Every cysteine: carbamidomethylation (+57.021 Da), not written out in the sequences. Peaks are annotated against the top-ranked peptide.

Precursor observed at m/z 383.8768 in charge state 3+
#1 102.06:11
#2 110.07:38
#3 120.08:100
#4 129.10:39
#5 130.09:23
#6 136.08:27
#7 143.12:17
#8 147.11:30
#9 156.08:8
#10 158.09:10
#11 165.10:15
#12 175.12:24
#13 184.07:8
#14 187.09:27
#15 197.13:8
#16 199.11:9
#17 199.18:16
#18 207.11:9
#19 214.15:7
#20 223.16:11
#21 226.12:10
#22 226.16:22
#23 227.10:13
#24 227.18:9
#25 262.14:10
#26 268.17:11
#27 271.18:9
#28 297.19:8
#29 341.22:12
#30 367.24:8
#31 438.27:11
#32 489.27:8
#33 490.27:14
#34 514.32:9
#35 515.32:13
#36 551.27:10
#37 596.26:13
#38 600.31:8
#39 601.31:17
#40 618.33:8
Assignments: 147.11 = y1 +K | 341.22 = y3 +PP | 438.27 = y4 +P | 268.17 = y5(2+) +P | 129.10 = y1-H2O | 130.09 = y1-NH3 | 226.16 = y2-H2O | 102.06 = imm E
Possible identities: {"KEEEVPPPPK": "90%"}
Modifications: none; Molecular formula: C52H84N12O17; Theoretical neutral mass: 1148.6077 Da; Mass error: +0.7 ppm; Bonds covered: 4 of 9; Protein's organism: Homo sapiens; Precursor neutral mass: 1148.609 Da; Order not fixed by the main ion series: K1-V5

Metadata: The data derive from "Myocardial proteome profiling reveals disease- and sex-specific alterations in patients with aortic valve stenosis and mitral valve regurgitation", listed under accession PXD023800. The sample was sourced from Homo sapiens. Left ventricular myocardial biopsies from patients with aortic valve stenosis, mitral valve regurgitation and healthy donor hearts were profiled by label-free proteomics to find disease- and sex-specific protein changes. Individual samples were measured on an Orbitrap Fusion, and a pooled reference peptide mix from all groups was measured on a Q Exactive HF-X. Experimental condition: run type: pooled QC; method: Q Exactive HF-X, label-free data-dependent acquisition, unfractionated. Proteins were proteolysed with trypsin. Which fragmentation method? HCD.